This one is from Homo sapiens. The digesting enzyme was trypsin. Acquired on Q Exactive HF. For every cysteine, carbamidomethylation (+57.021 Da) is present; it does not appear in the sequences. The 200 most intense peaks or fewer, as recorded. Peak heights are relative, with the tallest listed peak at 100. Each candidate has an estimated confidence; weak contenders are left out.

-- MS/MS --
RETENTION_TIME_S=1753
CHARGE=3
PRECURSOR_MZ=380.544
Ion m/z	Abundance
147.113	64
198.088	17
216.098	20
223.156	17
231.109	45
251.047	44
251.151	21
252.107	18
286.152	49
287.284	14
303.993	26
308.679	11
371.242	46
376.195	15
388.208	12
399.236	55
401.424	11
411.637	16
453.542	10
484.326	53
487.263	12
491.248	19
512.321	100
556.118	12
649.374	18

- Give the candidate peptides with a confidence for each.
  REILHNTEK (prob. 99%)

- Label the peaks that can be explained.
  147.113 [y(1)], 198.088 [int. NT-H2O], 216.098 [int. NT], 223.156 [int. LH-CO], 251.151 [int. LH], 252.107 [int. HN], 286.152 [b(2)], 371.242 [a(3)], 399.236 [b(3)], 484.326 [a(4)], 491.248 [y(4)], 512.321 [b(4)], 649.374 [b(5)]

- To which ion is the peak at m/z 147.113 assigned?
  The m/z 147.113 peak is y(1), meaning the last residue (K), charge 1+.

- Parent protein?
  Leucine-rich repeat flightless-interacting protein 1 (LRRFIP1, Q32MZ4), residues 315 to 323.

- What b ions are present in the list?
  b2, b3, b4 and b5.

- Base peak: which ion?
  Peak m/z 512.321 -> b(4): the first 4 residues (REIL), charge 1+.